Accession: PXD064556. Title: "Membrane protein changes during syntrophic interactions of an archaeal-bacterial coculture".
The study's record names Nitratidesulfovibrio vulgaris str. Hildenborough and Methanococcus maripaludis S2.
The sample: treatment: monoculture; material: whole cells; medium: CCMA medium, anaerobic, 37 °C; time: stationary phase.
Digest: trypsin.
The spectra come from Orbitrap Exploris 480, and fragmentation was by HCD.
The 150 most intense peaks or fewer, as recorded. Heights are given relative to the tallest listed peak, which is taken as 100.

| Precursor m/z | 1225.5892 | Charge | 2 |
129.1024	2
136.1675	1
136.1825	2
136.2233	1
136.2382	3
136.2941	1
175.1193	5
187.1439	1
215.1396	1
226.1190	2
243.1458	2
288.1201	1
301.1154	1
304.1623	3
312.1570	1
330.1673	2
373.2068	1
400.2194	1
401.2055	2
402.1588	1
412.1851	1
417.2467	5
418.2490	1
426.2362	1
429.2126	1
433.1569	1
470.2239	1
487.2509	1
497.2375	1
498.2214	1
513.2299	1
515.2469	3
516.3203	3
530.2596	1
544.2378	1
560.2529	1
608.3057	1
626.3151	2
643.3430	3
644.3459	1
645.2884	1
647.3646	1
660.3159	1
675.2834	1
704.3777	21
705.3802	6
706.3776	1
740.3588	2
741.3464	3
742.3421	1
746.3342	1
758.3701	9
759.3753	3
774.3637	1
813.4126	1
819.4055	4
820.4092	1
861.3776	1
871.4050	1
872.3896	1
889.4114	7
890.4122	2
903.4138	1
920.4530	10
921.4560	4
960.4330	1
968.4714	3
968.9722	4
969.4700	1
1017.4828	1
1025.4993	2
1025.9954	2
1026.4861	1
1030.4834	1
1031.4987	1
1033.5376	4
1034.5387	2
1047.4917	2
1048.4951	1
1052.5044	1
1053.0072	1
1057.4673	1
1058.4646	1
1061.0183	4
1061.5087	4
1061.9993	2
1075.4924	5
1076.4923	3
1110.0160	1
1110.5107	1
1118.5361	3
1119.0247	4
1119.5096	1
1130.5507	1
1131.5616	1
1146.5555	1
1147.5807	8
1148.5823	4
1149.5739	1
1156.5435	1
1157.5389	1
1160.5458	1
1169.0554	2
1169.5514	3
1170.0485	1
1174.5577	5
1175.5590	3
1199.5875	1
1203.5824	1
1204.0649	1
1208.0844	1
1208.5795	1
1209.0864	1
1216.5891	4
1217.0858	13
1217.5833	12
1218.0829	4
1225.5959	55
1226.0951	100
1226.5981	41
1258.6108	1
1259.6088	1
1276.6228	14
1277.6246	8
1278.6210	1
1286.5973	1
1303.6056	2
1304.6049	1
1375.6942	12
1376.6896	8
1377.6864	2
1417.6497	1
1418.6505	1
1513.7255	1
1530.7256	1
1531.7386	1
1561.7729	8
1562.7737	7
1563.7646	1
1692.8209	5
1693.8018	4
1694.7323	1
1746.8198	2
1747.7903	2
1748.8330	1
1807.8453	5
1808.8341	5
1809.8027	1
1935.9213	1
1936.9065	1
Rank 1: ITDANKDMWVENITDGMVIER
Estimated confidence: 99%
PTMs: none
Error: +0.9 ppm
Explained intensity: 89%
From protein: DNA-directed RNA polymerase subunit Rpo1N (rpoA1, Q6LXI8)
Protein positions: 399-419
Protein's organism: Methanococcus maripaludis
Interpreted peaks: 175.1193 y1 | 187.1439 a2 | 215.1396 b2 | 243.1458 int. NK | 288.1201 int. TDA | 301.1154 int. DAN | 304.1623 y2 | 312.1570 b3-H2O | 330.1673 b3 | 373.2068 a4 | 400.2194 y3-NH3 | 401.2055 b4 | 417.2467 y3 | 418.2490 y3 iso1 | 429.2126 int. DANK | 433.1569 int. DMW | 487.2509 a5 | 497.2375 b5-H2O | 498.2214 b5-NH3 | 515.2469 b5 | 516.3203 y4 | 626.3151 b6-NH3 | 643.3430 b6 | 644.3459 b6 iso1 | 704.3777 y6 | 705.3802 y6 iso1 | 706.3776 y6 iso2 | 740.3588 b7-H2O | 741.3464 b7-NH3 | 758.3701 b7 | 759.3753 b7 iso1 | 819.4055 y7 | 820.4092 y7 iso1 | 871.4050 b8-H2O | 872.3896 b8-NH3 | 889.4114 b8 | 890.4122 b8 iso1 | 920.4530 y8 | 921.4560 y8 iso1 | 968.4714 y16^2 | 968.9722 y16^2 iso1 | 969.4700 y16^2 iso2 | 1025.4993 y17^2 | 1025.9954 y17^2 iso1 | 1033.5376 y9 | 1034.5387 y9 iso1 | 1047.4917 a9 | 1048.4951 a9 iso1 | 1052.5044 y18-NH3^2 | 1053.0072 y18-NH3^2 iso1 | 1058.4646 b9-NH3 | 1061.0183 y18^2 | 1075.4924 b9 | 1076.4923 b9 iso1 | 1110.0160 y19-NH3^2 | 1110.5107 y19-NH3^2 iso1 | 1118.5361 y19^2 | 1130.5507 y10-NH3 | 1131.5616 y10-NH3 iso1 | 1147.5807 y10 | 1148.5823 y10 iso1 | 1156.5435 b10-H2O | 1157.5389 b10-NH3 | 1160.5458 y20-NH3^2 | 1169.0554 y20^2 | 1169.5514 y20^2 iso1 | 1170.0485 y20^2 iso2 | 1174.5577 b10 | 1175.5590 b10 iso1 | 1216.5891 p-H2O^2 | 1217.0858 p-NH3^2 | 1217.5833 p-NH3^2 iso1 | 1218.0829 p-NH3^2 iso2 | 1225.5959 p^2 | 1226.0951 p^2 iso1 | 1226.5981 p^2 iso2 | 1258.6108 y11-H2O | 1259.6088 y11-H2O iso1 | 1276.6228 y11 | 1277.6246 y11 iso1 | 1278.6210 y11 iso2 | 1303.6056 b11 | 1304.6049 b11 iso1 | 1375.6942 y12 | 1376.6896 y12 iso1 | 1377.6864 y12 iso2 | 1417.6497 b12 | 1418.6505 b12 iso1 | 1530.7256 b13 | 1531.7386 b13 iso1 | 1561.7729 y13 | 1562.7737 y13 iso1 | 1563.7646 y13 iso2 | 1692.8209 y14 | 1746.8198 b15 | 1807.8453 y15 | 1808.8341 y15 iso1 | 1935.9213 y16